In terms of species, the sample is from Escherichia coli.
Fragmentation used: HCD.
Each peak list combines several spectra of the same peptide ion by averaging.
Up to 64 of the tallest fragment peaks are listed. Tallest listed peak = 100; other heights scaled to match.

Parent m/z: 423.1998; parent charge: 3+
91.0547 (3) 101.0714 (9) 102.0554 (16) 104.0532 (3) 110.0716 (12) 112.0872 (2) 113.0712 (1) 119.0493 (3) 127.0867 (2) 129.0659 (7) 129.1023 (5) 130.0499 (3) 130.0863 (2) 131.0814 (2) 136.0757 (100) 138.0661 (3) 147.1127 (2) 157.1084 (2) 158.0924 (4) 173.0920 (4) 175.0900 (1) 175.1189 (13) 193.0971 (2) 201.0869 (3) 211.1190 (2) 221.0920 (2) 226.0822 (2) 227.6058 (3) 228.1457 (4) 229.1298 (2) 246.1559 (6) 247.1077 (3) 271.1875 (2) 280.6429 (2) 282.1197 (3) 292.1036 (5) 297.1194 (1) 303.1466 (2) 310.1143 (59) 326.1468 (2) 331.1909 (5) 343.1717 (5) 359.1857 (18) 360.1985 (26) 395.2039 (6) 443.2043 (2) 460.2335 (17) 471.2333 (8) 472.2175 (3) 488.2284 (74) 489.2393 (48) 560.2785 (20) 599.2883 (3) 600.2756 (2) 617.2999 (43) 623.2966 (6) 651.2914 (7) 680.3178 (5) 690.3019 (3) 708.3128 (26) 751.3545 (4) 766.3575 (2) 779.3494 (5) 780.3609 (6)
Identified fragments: 175.1189 (y1), 246.1559 (y2), 360.1985 (y3), 489.2393 (y4), 560.2785 (y5), 280.6429 (y5++), 617.2999 (y6), 780.3609 (y7), 228.1457 (b2), 359.1857 (b3), 488.2284 (b4), 651.2914 (b5), 326.1468 (b5++), 708.3128 (b6), 779.3494 (b7), 157.1084 (y1-H2O), 158.0924 (y1-NH3), 229.1298 (y2-NH3), 343.1717 (y3-NH3), 471.2333 (y4-H2O), 472.2175 (y4-NH3), 599.2883 (y6-H2O), 600.2756 (y6-NH3), 211.1190 (b2-NH3), 690.3019 (b6-H2O), 331.1909 (a3), 460.2335 (a4), 623.2966 (a5), 680.3178 (a6), 751.3545 (a7), 101.0714 (internal GA-CO), 129.0659 (internal GA), 173.0920 (internal AE-CO), 193.0971 (internal YG-CO), 201.0869 (internal AE), 221.0920 (internal YG), 102.0554 (E immonium), 104.0532 (M immonium), 112.0872 (R-NH3 immonium), 136.0757 (Y immonium)
Top candidate: RAMEYGAENAR [near certain]
Modifications: none | Intensity explained: 80% | Bond coverage: 9 of 10 | Protein: Argininosuccinate synthase (argG, P0A6E4) | Stretches of unproven order: R1-A2